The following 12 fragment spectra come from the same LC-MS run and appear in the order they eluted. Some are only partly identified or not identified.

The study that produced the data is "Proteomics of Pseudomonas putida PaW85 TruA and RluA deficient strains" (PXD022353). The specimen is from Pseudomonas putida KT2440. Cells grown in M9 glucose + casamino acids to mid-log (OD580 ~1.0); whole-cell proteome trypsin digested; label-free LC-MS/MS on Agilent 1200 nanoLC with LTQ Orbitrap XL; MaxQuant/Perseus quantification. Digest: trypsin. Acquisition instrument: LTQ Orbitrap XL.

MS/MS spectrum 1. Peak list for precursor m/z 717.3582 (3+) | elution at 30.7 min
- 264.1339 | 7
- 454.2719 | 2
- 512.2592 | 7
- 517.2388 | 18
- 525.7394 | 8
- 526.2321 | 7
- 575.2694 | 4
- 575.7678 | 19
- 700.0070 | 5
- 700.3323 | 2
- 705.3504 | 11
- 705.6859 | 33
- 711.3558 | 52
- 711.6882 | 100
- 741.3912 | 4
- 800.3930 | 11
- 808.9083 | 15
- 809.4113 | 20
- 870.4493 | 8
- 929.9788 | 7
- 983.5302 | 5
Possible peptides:
* QYKNPHNGEVIETKGGNHK	high, 90%
Peak annotations:
y5	512.2592
y7	741.3912
y8	870.4493
y9	983.5302
y15(2+)	808.9083
y17(2+)	929.9788
b12(2+)	705.3504
y15-NH3(2+)	800.3930
b4-NH3	517.2388
b9-H2O(2+)	525.7394
b9-NH3(2+)	526.2321
b10-H2O(2+)	575.2694
b10-NH3(2+)	575.7678
a2	264.1339
parent-H2O(3+)	711.3558
parent-NH3(3+)	711.6882
y15(2+)+i	809.4113

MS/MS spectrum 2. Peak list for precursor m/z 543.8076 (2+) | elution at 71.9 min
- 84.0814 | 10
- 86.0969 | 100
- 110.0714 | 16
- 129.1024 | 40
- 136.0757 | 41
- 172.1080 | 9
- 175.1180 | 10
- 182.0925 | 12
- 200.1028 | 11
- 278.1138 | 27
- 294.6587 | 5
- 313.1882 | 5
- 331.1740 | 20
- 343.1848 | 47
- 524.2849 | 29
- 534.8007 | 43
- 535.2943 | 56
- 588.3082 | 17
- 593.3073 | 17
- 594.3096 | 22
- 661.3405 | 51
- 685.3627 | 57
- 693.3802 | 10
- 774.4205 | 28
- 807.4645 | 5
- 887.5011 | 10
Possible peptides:
* QAIIHYVSR	very high, 99%
Peak annotations:
y1	175.1180
y4	524.2849
y5	661.3405
y5(2+)	331.1740
y6	774.4205
y7	887.5011
b2	200.1028
b3	313.1882
b2-H2O	182.0925
b7-H2O	807.4645
a2	172.1080
parent-H2O(2+)	534.8007
parent-NH3(2+)	535.2943
immonium L/I	86.0969
immonium H	110.0714
immonium Y	136.0757

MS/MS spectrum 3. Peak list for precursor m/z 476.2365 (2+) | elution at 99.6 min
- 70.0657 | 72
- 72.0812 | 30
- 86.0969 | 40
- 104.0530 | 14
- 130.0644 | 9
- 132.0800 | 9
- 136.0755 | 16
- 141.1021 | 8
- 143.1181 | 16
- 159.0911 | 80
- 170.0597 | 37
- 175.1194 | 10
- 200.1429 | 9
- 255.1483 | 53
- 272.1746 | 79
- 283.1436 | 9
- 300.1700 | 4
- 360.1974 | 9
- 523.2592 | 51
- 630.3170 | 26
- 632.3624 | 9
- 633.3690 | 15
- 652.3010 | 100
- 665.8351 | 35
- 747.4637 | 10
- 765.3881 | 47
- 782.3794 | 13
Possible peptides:
* WLEYGQR	very high, 99%
Peak annotations:
y1	175.1194
y3	360.1974
y4	523.2592
y5	652.3010
y6	765.3881
b2	300.1700
a2	272.1746
immonium L/I	86.0969
immonium Y	136.0755
immonium W	159.0911

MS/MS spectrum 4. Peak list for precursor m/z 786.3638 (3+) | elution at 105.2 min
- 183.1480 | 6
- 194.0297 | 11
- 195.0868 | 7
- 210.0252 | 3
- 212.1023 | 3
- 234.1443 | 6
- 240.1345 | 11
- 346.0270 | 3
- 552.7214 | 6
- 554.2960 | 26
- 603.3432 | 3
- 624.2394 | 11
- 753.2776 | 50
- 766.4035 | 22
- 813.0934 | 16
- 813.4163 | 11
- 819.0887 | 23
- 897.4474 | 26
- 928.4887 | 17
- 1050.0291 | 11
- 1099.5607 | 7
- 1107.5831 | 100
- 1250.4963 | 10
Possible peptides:
* GHNEADEPNGTQPLMYQQISK	high, 90%
Peak annotations:
y2	234.1443
y5	603.3432
y6	766.4035
y7	897.4474
y9	1107.5831
y9(2+)	554.2960
b2	195.0868
b6	624.2394
b7	753.2776
b12	1250.4963
b11-H2O(2+)	552.7214
PN internal	212.1023

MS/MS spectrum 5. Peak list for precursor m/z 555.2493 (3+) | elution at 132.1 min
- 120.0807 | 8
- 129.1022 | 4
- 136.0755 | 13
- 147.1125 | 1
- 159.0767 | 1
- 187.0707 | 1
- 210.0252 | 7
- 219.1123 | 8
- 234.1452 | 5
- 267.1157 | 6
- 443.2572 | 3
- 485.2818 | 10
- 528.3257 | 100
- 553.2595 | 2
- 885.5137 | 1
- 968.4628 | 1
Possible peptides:
* YMYTHYDLDLDSK	high, 90%
Peak annotations:
y1	147.1125
y2	234.1452
y8	968.4628
y9(2+)	553.2595
y1-H2O	129.1022
a2	267.1157
immonium Y	136.0755

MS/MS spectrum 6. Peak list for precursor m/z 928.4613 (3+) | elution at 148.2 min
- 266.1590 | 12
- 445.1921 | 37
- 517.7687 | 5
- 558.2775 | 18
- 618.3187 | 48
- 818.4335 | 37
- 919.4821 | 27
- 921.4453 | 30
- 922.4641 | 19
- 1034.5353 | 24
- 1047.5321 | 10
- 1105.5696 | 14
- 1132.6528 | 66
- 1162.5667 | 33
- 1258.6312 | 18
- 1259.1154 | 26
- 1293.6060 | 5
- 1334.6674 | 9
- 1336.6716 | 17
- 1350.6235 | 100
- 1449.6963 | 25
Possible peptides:
* AHANLTQGQLATQVGMDQTSISNLER	high, 90%
Peak annotations:
y5	618.3187
y7	818.4335
y8	919.4821
y9	1047.5321
y10	1162.5667
y11	1293.6060
y12	1350.6235
y13	1449.6963
b9	921.4453
b10	1034.5353
b10(2+)	517.7687
b11	1105.5696
b13	1334.6674
parent-H2O(3+)	922.4641

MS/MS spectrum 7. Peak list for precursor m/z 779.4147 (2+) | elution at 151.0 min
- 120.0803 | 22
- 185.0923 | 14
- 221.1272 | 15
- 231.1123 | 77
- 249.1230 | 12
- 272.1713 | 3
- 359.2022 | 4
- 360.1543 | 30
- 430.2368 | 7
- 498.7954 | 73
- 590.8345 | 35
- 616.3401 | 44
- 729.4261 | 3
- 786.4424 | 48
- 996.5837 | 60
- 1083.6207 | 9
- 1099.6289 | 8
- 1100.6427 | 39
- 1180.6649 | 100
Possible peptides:
* FTEPSPLGISVASPR	very high, 99%
Peak annotations:
y2	272.1713
y3	359.2022
y4	430.2368
y6	616.3401
y7	729.4261
y8	786.4424
y10	996.5837
y10(2+)	498.7954
y11	1083.6207
y12	1180.6649
y12(2+)	590.8345
b2	249.1230
b2-H2O	231.1123
b3-H2O	360.1543
a2	221.1272
PS internal	185.0923
immonium F	120.0803

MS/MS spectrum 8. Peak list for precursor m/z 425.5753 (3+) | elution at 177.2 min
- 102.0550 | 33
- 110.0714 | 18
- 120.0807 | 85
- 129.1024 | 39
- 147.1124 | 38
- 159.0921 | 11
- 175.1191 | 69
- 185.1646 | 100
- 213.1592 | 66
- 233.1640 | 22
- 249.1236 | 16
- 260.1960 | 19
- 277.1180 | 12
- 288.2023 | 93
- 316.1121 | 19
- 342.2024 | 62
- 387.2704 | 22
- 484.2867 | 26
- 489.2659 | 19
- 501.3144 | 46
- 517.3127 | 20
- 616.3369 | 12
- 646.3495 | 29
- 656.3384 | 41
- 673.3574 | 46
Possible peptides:
* VLEFLGDNVIR	very high, 99%
Peak annotations:
y1	175.1191
y2	288.2023
y3	387.2704
y4	501.3144
y5	616.3369
y6	673.3574
b2	213.1592
b3	342.2024
b4	489.2659
y4-NH3	484.2867
y6-NH3	656.3384
a2	185.1646
EF-CO internal	249.1236
EF internal	277.1180
immonium E	102.0550
immonium F	120.0807

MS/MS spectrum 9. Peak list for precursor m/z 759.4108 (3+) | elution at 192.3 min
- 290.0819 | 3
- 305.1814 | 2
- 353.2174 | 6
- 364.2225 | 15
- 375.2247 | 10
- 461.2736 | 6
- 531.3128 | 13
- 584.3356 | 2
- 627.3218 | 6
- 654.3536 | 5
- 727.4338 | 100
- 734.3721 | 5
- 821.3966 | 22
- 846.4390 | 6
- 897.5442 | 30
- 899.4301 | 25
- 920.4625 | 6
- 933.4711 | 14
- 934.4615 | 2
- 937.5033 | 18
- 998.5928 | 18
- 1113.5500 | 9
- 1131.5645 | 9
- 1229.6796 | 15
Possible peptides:
* KVDIGAFDSPTFTGLPVGVVEK	high, 90%
Peak annotations:
y3	375.2247
y5	531.3128
y7	727.4338
y7(2+)	364.2225
y9	897.5442
y10	998.5928
b6	584.3356
b8	846.4390
b9	933.4711
b11	1131.5645
y12-NH3	1229.6796
b11-H2O	1113.5500
PVGV internal	353.2174

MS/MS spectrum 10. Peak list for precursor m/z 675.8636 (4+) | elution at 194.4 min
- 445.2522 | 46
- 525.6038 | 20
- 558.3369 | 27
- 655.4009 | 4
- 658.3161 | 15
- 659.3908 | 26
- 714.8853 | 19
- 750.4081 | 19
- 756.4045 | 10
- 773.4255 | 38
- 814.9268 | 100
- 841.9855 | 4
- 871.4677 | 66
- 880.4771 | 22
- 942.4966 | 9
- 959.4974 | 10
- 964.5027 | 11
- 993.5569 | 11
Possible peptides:
* RALTYANGRPSLQAELWNTIAQAR	high, 90%
Peak annotations:
y4	445.2522
y5	558.3369
y6	659.3908
y7	773.4255
y8	959.4974
b13(2+)	714.8853
b14(2+)	750.4081
b15(2+)	814.9268
b16(2+)	871.4677
b17(2+)	964.5027
y7-NH3	756.4045

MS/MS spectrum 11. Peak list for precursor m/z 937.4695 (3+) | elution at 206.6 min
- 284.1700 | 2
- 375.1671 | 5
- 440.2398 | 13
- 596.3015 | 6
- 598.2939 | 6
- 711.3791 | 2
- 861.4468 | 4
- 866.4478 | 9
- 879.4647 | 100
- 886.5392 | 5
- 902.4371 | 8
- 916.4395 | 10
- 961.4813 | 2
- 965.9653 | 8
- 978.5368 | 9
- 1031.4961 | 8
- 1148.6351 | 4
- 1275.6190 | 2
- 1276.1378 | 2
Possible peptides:
* MKDWLDEIKWNSDGLVPAIAQDHK via the M+1 peak	moderate, 70%
* MKDWLDEIKWDSNGLVPAIAQDHK via the M+1 peak	very low, 15%
More than one peptide fits the precursor and some of the fragments.
Peak annotations (top candidate):
y2	284.1700
y5	598.2939
y6	711.3791
y8	879.4647
y8(2+)	440.2398
y9	978.5368
y11	1148.6351
y22(2+)	1275.6190
b3	375.1671
b8	1031.4961
b15(2+)	916.4395
b16(2+)	965.9653
y8-H2O	861.4468
PAIAQD internal	596.3015

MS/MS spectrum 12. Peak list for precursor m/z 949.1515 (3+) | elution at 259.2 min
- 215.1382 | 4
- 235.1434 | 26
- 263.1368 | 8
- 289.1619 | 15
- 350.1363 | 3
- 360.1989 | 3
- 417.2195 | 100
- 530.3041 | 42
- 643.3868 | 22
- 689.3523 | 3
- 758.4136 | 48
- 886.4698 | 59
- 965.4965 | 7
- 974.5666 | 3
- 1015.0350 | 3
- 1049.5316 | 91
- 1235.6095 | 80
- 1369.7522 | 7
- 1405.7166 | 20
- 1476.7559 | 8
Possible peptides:
* YVETTLVTIAYDAGLWYQDLLGANR	very high, 99%
Peak annotations:
y2	289.1619
y3	360.1989
y4	417.2195
y5	530.3041
y6	643.3868
y7	758.4136
y8	886.4698
y9	1049.5316
y10	1235.6095
y12	1405.7166
y13	1476.7559
b2	263.1368
b6-H2O	689.3523
a2	235.1434
TL internal	215.1382
AYD internal	350.1363